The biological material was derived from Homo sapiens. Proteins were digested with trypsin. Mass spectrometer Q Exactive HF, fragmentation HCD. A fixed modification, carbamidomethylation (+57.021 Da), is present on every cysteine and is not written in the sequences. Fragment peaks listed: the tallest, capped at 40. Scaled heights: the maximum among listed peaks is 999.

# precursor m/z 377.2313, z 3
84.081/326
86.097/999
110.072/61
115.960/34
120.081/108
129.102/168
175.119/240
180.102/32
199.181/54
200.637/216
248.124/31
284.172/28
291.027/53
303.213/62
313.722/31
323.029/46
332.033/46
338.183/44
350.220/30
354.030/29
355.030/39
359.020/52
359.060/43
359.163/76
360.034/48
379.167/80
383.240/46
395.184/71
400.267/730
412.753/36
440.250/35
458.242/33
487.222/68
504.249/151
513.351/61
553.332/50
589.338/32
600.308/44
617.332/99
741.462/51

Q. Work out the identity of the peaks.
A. y1 175.12, y2 303.21, y3 400.27, y3^2+ 200.64, y4 513.35, y5^2+ 313.72, y6 741.46, b4 504.25, b5 617.33, y3-NH3 383.24, b4-CH4SO 440.25, b4-NH3 487.22, b5-CH4SO 553.33, b5-NH3 600.31, a5 589.34, K-NH3 immonium 84.08, L/I immonium 86.10

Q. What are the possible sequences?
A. KLM[Oxidation]DLLPKR
Confidence: 0.99

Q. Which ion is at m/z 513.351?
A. The ion y4 accounts for m/z 513.351: the last 4 residues (LPKR), charge 1+.